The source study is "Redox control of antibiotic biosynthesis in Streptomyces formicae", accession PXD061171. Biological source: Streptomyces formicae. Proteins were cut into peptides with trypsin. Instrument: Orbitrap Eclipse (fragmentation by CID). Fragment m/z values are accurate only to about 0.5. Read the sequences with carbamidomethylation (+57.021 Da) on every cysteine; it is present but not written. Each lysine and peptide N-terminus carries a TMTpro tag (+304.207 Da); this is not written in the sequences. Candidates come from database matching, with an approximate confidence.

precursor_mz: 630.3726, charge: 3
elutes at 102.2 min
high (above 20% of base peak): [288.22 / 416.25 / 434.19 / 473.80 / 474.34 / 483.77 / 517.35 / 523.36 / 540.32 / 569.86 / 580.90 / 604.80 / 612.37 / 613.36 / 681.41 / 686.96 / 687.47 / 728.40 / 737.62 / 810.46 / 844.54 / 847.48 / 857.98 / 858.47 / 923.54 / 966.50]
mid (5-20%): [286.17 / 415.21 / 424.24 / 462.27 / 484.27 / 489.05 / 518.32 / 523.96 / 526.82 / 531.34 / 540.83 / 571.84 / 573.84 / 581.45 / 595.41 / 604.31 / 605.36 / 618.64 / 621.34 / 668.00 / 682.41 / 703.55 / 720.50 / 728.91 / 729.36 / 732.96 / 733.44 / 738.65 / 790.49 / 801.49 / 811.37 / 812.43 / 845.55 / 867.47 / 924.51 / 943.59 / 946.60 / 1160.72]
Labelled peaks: 288.22 = y2 | 416.25 = y3 | 473.80 = b7^2 | 517.35 = y4 | 518.32 = y4+i | 523.36 = b8^2 | 571.84 = b9-18^2 | 580.90 = b9^2 | 604.31 = b3 | 613.36 = y5-17 | 621.34 = b10-18^2 | 686.96 = b11^2 | 703.55 = b4 | 728.40 = b12-18^2 | 737.62 = b12^2 | 790.49 = b5 | 801.49 = b13^2 | 844.54 = y7 | 845.55 = y7+i | 847.48 = b6 | 857.98 = b14^2 | 943.59 = y8 | 946.60 = b7 | 1160.72 = b9
Top candidate: VAEVSGVVDVLTQLR
Assignment confidence: very high
Error: +0.3 ppm
Matched intensity: 52%
Protein: Ester cyclase (KY5_4159c, A0A291QCF6)
Residues: 124-138
Order not fixed by the main ion series: V1-E3, V10-L11